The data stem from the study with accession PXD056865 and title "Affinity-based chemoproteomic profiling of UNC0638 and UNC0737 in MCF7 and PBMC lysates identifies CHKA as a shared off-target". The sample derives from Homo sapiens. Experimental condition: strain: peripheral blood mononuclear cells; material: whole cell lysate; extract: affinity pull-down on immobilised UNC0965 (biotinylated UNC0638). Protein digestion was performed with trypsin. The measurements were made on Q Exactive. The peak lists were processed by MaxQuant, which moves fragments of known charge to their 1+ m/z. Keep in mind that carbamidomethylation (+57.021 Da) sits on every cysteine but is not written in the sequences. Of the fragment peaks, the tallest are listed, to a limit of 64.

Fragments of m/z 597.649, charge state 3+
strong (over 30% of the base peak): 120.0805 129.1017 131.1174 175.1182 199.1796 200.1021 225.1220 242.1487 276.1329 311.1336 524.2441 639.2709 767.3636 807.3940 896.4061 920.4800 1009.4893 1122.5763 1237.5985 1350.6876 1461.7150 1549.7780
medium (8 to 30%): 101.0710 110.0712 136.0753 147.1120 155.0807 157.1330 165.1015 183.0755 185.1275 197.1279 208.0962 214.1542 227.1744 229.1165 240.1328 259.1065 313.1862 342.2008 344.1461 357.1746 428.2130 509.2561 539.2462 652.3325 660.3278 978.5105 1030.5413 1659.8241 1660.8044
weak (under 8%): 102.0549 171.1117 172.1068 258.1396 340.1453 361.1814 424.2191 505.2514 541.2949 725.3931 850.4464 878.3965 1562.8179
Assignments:
| m/z | ion |
|---|---|
| 175.1182 | y1 |
| 361.1814 | y3 |
| 524.2441 | y4 |
| 639.2709 | y5 |
| 767.3636 | y6 |
| 896.4061 | y7 |
| 1009.4893 | y8 |
| 505.2514 | y8(2+) |
| 1122.5763 | y9 |
| 1237.5985 | y10 |
| 1350.6876 | y11 |
| 1549.7780 | y13 |
| 242.1487 | b2 |
| 313.1862 | b3 |
| 311.1336 | y5-H2O(2+) |
| 878.3965 | y7-H2O |
| 1461.7150 | y12-NH3 |
| 1659.8241 | y14-H2O |
| 1660.8044 | y14-NH3 |
| 225.1220 | b2-NH3 |
| 424.2191 | b4-NH3 |
| 652.3325 | b6-NH3 |
| 214.1542 | a2 |
| 172.1068 | internal QA-CO |
| 199.1796 | internal LI-CO |
| 200.1021 | internal QA |
| 227.1744 | internal LI |
| 229.1165 | internal LD |
| 342.2008 | internal LDL |
| 357.1746 | internal QLD |
| 428.2130 | internal AQLD |
| 101.0710 | Imm-Q |
| 102.0549 | Imm-E |
| 136.0753 | Imm-Y |
Sequence: LQAQLDLIEKDYADR (high, 99%)
Modifications: none
Chemical formula: C78H127N21O27
Calculated mass: 1789.9210 Da
Backbone bonds with an ion: 12 of 14
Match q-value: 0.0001
Protein match: Fructosamine-3-kinase (FN3K, Q9H479)
Measured neutral mass: 1789.925 Da